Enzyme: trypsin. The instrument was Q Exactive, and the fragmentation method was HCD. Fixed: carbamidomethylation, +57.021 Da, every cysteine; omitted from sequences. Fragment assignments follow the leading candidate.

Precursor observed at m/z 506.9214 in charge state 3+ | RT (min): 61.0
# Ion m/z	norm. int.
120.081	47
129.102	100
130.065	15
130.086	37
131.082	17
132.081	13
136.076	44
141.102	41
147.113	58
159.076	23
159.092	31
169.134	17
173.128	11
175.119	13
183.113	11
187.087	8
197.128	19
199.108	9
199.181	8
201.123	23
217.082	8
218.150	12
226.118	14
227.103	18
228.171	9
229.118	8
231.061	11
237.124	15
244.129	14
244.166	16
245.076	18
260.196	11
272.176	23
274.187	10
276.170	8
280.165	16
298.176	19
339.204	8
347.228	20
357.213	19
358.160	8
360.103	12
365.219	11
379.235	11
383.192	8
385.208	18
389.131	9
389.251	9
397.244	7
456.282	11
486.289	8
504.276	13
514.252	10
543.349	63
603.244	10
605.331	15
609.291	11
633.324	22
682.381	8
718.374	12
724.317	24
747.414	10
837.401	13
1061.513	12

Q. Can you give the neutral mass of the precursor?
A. From (m/z − 1.00728) × 3 we get 1517.742 Da.

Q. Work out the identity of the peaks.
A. 129.102 -> y1-H2O, 130.086 -> y1-NH3, 131.082 -> y2++, 147.113 -> y1, 159.092 -> imm(W), 244.129 -> y2-NH3, 272.176 -> a2, 389.251 -> y3, 504.276 -> y4, 718.374 -> y6, 1061.513 -> y9

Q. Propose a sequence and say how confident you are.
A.
1. IWSADDLDVDKNK | strong, 95%

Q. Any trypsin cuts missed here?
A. missed=1; after K11.

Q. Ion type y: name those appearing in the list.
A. y1, y2, y3, y4, y6 and y9.

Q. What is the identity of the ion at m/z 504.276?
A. The annotation at m/z 504.276 is y4, which stands for the last 4 residues (DKNK), charge 1+.